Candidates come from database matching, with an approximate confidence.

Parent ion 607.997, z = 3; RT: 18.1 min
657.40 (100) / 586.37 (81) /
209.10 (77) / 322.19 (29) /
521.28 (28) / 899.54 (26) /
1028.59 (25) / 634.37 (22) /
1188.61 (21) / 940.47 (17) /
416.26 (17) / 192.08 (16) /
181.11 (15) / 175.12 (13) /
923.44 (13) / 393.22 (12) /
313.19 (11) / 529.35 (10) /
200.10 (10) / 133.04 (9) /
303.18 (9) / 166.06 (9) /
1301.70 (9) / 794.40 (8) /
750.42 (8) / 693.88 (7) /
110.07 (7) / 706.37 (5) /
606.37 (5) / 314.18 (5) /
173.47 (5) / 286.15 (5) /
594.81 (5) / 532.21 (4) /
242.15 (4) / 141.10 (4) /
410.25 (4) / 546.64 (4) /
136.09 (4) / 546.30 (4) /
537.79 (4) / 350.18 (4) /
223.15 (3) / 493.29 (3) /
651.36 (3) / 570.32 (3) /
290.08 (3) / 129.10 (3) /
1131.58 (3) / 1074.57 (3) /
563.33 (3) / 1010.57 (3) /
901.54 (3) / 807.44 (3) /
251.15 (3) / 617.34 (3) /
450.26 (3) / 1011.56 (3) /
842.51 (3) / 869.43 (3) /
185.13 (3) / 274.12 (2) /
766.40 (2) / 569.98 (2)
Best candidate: AHIAQLC[Carbamidomethyl]EK[GG]AGLLQR (0.99)
Modifications: carbamidomethylation on C7 and a diglycine remnant of ubiquitin on K9
Calculated monoisotopic mass: 1820.9679 Da
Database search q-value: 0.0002
Precursor neutral mass: 1820.969 Da
Stretches of unproven order: A1-H2
Peak labels:
175.12  y1
303.18  y2
416.26  y3
529.35  y4
586.37  y5
657.40  y6
899.54  y7
1028.59  y8
1188.61  y9
594.81  y9^2
1301.70  y10
807.44  y13^2
209.10  b2
322.19  b3
393.22  b4
521.28  b5
634.37  b6
794.40  b7
923.44  b8
286.15  y2-17
1010.57  y8-18
1011.56  y8-17
706.37  y11-18^2
617.34  b6-17
181.11  a2
493.29  a5
606.37  a6
766.40  a7
185.13  internal IA
200.10  internal AQ
223.15  internal HI-28
242.15  internal QL
251.15  internal HI
274.12  internal LC[Carbamidomethyl]
290.08  internal C[Carbamidomethyl]E
313.19  internal IAQ
314.18  internal K[GG]A
110.07  immonium H
133.04  immonium C(cam)

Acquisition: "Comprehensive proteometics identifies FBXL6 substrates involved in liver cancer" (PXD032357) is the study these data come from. The material is from Mus musculus. The sample: material: liver tissue; health: hepatocellular carcinoma. The protease here was trypsin. Setup: Orbitrap Fusion, HCD.